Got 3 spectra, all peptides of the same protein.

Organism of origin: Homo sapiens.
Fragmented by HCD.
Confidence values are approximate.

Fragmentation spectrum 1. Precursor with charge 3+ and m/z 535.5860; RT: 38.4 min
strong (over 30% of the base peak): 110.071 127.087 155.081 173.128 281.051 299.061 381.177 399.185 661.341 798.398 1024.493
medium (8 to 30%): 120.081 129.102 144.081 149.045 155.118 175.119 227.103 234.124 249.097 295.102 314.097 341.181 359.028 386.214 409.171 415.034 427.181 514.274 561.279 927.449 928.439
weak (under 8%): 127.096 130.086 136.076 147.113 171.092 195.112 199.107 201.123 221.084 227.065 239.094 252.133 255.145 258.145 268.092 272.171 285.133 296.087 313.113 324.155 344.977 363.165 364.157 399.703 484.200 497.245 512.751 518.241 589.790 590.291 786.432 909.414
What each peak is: 175.119 is y1; 272.171 is y2; 386.214 is y4; 514.274 is y5; 661.341 is y6; 798.398 is y7; 399.703 is y7++; 927.449 is y8; 1024.493 is y9; 512.751 is y9++; 561.279 is y10++; 589.790 is y11++; 227.065 is b2; 314.097 is b3; 427.181 is b4; 484.200 is b5; 255.145 is y2-NH3; 497.245 is y5-NH3; 296.087 is b3-H2O; 409.171 is b4-H2O; 399.185 is a4; 252.133 is int GPP; 258.145 is int SLG; 324.155 is int PPE; 381.177 is int GPPE; 110.071 is H immonium; 120.081 is F immonium; 590.291 is y11++ 13C
Peptide call: (pyro)-QDSLGPPEHFQGGPR - firm, 99%

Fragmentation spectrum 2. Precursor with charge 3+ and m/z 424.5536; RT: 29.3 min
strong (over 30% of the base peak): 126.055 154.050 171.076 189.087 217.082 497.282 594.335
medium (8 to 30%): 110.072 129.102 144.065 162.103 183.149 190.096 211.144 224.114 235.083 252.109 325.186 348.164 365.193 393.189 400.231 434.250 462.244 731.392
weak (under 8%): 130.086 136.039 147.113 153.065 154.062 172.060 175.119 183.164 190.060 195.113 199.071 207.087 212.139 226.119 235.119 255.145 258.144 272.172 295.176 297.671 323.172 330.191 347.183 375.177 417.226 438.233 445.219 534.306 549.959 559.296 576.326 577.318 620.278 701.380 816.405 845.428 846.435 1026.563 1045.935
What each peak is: 175.119 is y1; 272.172 is y2; 400.231 is y4; 497.282 is y5; 594.335 is y6; 297.671 is y6++; 731.392 is y7; 845.428 is y8; 217.082 is b2; 255.145 is y2-NH3; 199.071 is b2-H2O; 189.087 is a2; 183.149 is int PL-CO; 195.113 is int PP; 211.144 is int PL; 224.114 is int NH-CO; 226.119 is int PGA; 235.119 is int HP; 252.109 is int NH; 323.172 is int PPGA; 325.186 is int PLN; 365.193 is int LNH; 462.244 is int PLNH; 559.296 is int PLNHP; 110.072 is H immonium
Peptide call: SEPLNHPPGAPR - firm, 99%

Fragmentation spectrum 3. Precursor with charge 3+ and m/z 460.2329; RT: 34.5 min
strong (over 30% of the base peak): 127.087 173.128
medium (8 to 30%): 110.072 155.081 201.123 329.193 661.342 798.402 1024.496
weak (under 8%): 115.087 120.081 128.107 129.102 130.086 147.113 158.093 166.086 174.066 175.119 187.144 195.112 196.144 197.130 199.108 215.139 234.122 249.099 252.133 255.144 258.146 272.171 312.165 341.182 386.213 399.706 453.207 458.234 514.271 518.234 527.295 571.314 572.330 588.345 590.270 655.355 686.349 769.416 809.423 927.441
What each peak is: 175.119 is y1; 272.171 is y2; 329.193 is y3; 386.213 is y4; 514.271 is y5; 661.342 is y6; 798.402 is y7; 399.706 is y7++; 927.441 is y8; 1024.496 is y9; 201.123 is b2; 258.146 is b3; 158.093 is y1-NH3; 255.144 is y2-NH3; 312.165 is y3-NH3; 173.128 is a2; 127.087 is int GP-CO; 155.081 is int GP; 195.112 is int PP; 252.133 is int GPP; 110.072 is H immonium; 120.081 is F immonium
Peptide call: SLGPPEHFQGGPR - firm, 99%

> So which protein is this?
Nesprin-4 (SYNE4, Q8N205).

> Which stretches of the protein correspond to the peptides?
SEPLNHPPGAPR (13-24), QDSLGPPEHFQGGPR (52-66), SLGPPEHFQGGPR (54-66).

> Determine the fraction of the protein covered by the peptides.
27 of the 404 residues, or 7%.